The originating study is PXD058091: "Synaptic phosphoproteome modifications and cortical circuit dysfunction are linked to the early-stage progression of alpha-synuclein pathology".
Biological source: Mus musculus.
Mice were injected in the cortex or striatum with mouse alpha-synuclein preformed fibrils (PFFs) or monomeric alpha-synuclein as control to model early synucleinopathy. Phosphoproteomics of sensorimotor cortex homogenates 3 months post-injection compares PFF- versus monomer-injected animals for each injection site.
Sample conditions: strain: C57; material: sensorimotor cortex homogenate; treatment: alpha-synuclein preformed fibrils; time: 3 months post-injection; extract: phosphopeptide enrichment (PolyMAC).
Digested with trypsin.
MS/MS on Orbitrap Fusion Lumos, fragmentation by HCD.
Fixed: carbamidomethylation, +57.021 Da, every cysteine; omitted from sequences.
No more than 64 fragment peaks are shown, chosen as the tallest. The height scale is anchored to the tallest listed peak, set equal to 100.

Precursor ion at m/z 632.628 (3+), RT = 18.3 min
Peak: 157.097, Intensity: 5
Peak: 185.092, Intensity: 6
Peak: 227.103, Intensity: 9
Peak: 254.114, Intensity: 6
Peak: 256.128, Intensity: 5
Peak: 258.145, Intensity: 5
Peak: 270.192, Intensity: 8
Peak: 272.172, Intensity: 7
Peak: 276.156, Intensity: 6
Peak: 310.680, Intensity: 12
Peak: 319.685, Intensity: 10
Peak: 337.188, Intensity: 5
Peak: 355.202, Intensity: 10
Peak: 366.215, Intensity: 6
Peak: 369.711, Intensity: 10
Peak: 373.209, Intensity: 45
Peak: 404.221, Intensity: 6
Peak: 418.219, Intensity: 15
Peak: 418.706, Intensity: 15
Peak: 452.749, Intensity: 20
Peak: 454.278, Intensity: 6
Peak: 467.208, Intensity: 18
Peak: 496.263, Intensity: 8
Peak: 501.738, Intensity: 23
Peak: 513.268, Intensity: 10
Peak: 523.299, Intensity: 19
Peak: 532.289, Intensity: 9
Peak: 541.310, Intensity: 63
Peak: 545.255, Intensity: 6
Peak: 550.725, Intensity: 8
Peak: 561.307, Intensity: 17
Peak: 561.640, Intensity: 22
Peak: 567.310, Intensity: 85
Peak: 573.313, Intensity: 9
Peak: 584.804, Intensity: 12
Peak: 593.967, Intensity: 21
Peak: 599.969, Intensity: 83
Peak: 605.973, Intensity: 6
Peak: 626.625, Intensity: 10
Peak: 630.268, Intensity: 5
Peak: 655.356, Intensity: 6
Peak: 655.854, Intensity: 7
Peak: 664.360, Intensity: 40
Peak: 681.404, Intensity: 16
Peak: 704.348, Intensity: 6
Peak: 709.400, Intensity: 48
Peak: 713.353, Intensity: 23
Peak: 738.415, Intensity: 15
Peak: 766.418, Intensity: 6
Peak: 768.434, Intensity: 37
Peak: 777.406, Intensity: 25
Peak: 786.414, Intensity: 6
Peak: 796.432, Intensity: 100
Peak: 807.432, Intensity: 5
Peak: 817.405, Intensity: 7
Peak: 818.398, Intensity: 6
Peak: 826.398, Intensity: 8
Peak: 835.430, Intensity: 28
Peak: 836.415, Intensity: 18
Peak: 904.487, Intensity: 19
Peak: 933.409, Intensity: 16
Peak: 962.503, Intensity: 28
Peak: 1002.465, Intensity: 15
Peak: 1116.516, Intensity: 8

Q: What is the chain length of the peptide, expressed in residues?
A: A total of 17 residues.

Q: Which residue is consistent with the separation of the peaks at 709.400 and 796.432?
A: The observed gap, 87.032, agrees with the residue mass of serine (S), 87.032.

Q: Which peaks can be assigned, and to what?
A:
157.097,PS-CO internal
185.092,PS internal
227.103,PE internal
256.128,SPA internal
258.145,y2-H2O
270.192,b2
276.156,y2
310.680,b6-H2O^2
319.685,b6^2
355.202,b7^2
369.711,y7-H3PO4^2
373.209,y3
454.278,b4
501.738,y9-H3PO4^2
513.268,y5-H3PO4
523.299,b5-H2O
541.310,b5
545.255,y10-H3PO4^2
550.725,y9^2
599.969,p-H3PO4^3
626.625,p-H2O^3
681.404,a7
709.400,b7
713.353,b14-H3PO4^2
738.415,y7-H3PO4
768.434,a8
796.432,b8
826.398,b16-H3PO4^2
962.503,b10-H3PO4
1002.465,y9-H3PO4

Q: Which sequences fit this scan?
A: RLPSSPASPS[Phospho]PKGT[Phospho]PEK, 99%

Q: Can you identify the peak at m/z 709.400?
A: You are looking at b7 at m/z 709.400, which corresponds to the first 7 residues (RLPSSPA), charge 1+.

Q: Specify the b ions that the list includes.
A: b2, b4, b5, b6, b7 and b8.

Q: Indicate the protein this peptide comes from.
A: Band 4.1-like protein 1 (Epb41l1, Q9Z2H5), residues 537 to 553.